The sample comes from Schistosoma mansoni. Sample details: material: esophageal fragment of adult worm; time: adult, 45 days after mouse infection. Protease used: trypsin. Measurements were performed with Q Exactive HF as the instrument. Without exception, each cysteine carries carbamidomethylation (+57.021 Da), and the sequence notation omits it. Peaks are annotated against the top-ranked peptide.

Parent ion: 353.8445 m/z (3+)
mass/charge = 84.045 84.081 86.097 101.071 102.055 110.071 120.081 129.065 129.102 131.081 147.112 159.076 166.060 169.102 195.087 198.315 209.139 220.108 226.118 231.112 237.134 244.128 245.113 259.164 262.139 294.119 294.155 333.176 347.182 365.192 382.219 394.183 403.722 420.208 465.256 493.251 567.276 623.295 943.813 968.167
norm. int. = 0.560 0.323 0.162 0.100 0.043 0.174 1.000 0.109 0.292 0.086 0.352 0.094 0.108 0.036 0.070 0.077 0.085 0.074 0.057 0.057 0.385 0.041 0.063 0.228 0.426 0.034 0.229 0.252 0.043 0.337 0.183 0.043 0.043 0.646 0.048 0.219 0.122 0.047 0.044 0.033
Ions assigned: 147.112 (y1 +K), 262.139 (y2 +D), 333.176 (y3 +A), 420.208 (y4 +S), 567.276 (y5 +F), 237.134 (b2 +VH), 294.155 (b3 +G), 365.192 (b4 +A), 493.251 (b5 +Q), 129.102 (y1-H2O), 244.128 (y2-H2O), 245.113 (y2-NH3), 347.182 (b4-H2O), 623.295 (b6-NH3), 209.139 (a2), 465.256 (a5), 129.065 (int(GA)), 131.081 (int(SA-CO)), 159.076 (int(SA)), 195.087 (int(HG)), 394.183 (int(HGAQ)), 84.045 (immonium Q-NH3), 84.081 (immonium K-NH3), 101.071 (immonium Q), 110.071 (immonium H), 120.081 (immonium F)
Assignment: VHGAQFSADK
How sure: confident
Other contenders: none
Elemental formula: C46H70N14O15 | Error: -2.7 ppm | Share of listed intensity explained: 84% | Source protein: 26S proteasome regulatory subunit RPN3 (G4LV41) | Precursor neutral mass: 1058.512 Da